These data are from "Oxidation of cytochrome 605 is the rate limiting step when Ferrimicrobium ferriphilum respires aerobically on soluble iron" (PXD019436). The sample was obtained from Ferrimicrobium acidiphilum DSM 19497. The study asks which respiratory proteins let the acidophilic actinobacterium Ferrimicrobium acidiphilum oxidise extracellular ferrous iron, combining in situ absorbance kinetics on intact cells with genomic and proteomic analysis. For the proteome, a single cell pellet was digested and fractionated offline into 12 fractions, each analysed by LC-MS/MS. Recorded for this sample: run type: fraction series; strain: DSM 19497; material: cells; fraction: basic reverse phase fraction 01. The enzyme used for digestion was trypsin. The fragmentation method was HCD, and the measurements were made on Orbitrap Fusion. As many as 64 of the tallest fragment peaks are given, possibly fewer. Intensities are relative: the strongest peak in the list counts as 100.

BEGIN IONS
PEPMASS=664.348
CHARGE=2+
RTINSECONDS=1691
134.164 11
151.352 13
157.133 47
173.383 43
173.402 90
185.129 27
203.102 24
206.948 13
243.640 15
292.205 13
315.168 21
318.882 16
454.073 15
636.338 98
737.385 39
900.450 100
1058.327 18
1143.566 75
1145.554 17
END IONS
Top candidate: AISGVYTPGSTFK
Confidence: fairly high, 90%
Other candidates: n/a
Calculated mass: 1326.6820 Da
Backbone bonds with an ion: 4 of 12
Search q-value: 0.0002
Protein match: Penicillin-binding protein PbpB (pbpB1, A0A0D8FXR8)
Residues: 329-341
Organism: Ferrimicrobium acidiphilum
Precursor neutral mass: 1326.681 Da
Residues whose order the peaks leave open: A1-I2, S3-V5, P8-K13
Labelled peaks: 636.338 y6, 737.385 y7, 900.450 y8, 1143.566 y11, 185.129 b2, 157.133 a2